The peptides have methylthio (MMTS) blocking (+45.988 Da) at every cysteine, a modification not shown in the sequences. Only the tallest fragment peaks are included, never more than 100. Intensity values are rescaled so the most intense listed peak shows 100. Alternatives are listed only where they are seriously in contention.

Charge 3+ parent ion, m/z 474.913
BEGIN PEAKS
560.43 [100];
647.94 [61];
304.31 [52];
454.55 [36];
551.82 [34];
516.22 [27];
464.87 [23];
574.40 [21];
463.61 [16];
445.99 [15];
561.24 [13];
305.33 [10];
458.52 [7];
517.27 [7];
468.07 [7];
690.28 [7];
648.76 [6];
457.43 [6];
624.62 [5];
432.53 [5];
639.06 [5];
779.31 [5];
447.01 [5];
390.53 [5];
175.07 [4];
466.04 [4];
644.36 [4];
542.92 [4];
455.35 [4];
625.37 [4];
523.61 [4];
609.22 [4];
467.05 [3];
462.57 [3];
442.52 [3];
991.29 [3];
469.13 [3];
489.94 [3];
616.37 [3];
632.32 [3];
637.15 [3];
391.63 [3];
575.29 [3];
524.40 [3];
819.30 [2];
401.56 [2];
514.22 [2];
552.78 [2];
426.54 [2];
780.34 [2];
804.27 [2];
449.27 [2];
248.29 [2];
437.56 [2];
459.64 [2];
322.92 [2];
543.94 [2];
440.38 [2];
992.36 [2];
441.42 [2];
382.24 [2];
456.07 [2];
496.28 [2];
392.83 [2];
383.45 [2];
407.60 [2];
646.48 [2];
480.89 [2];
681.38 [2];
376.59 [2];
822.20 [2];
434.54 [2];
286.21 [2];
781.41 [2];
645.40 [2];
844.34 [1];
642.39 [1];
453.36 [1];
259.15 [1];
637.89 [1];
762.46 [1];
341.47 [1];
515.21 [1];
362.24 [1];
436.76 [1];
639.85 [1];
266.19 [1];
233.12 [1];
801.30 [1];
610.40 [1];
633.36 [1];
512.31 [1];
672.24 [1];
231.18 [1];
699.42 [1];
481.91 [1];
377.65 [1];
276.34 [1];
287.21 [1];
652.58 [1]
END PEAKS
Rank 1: KFTHQHKPDER
Match confidence: near certain, 99%
Modified residues: none | Monoisotopic mass: 1421.7164 Da | Explained intensity: 51% | Bond coverage: 7 of 10 | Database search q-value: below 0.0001 | Protein match: EF-hand domain-containing protein (BEMITA_LOCUS14261, A0A9P0AQQ7) | Protein's organism: Bemisia tabaci | Observed mass: 1421.717 Da | Stretches of unproven order: T3-H4, Q5-H6, P8-D9
Peaks accounted for: 560.43 b9++, 647.94 y10++, 304.31 y2+, 454.55 b7++, 516.22 y4+, 574.40 y9++, 517.27 y4+ iso1, 779.31 b6+, 175.07 y1+, 644.36 y5+, 514.22 b4+, 780.34 b6+ iso1, 645.40 y5+ iso1

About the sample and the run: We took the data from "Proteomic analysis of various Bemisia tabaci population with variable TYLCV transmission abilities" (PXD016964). Sample species: Bemisia tabaci. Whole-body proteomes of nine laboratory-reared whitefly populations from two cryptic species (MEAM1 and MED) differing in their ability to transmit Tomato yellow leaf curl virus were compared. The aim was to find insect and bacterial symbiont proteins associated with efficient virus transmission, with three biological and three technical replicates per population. Conditions of this sample: material: whole adult insects; medium: cotton seedlings. Protein digestion was performed with trypsin. Source instrument: LTQ Orbitrap Velos. Fragment tolerance: 0.5 m/z.